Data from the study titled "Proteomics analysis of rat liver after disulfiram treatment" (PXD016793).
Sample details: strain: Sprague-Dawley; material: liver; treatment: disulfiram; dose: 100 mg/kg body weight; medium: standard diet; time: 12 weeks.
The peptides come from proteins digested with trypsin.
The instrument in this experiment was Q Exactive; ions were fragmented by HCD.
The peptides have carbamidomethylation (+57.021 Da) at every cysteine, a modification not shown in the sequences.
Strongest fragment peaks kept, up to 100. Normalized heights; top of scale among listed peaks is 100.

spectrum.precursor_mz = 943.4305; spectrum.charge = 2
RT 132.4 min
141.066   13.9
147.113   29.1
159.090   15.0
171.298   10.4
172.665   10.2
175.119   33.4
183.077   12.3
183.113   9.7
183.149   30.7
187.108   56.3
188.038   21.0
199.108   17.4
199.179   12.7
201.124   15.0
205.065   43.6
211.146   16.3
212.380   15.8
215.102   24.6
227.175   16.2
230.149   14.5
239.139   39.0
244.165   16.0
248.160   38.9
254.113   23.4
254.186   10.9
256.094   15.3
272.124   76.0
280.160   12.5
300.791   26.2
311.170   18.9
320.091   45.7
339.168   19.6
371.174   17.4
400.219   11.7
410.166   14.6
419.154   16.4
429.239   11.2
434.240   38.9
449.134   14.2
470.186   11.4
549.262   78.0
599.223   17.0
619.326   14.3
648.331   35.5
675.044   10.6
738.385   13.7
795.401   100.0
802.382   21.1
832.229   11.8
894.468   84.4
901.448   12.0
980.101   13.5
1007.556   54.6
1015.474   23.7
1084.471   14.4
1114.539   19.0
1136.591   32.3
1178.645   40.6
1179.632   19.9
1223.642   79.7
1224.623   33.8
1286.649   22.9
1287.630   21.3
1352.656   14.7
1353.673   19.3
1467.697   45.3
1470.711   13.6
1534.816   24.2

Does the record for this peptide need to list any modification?
Yes, specifically oxidation on M4.

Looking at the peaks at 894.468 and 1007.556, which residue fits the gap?
For a gap of 113.088, the match is leucine or isoleucine (L/I), with residue mass 113.084.

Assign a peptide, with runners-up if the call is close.
DVGM[Oxidation]DESEIVFVDWTK
Certainty: 99%
Also possible: -

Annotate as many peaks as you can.
147.11: y1 | 159.09: immonium W | 187.11: a2 | 205.07: internal GM[Oxidation] | 215.10: b2 | 230.15: y2-H2O | 248.16: y2 | 254.11: b3-H2O | 272.12: b3 | 320.09: internal GM[Oxidation]D | 419.15: b4 | 434.24: y3 | 449.13: internal GM[Oxidation]DE | 470.19: b5-CH4SO | 549.26: y4 | 648.33: y5 | 795.40: y6 | 894.47: y7 | 1007.56: y8 | 1136.59: y9 | 1223.64: y10 | 1352.66: y11 | 1467.70: y12

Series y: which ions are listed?
y1, y2, y3, y4, y5, y6, y7, y8, y9, y10, y11 and y12.

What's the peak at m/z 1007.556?
Assignment for m/z 1007.556: y8, i.e. the last 8 residues (IVFVDWTK), charge 1+.

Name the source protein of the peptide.
Alpha-1-acid glycoprotein (Orm1, P02764), residues 165 to 180.

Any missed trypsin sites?
No site was missed.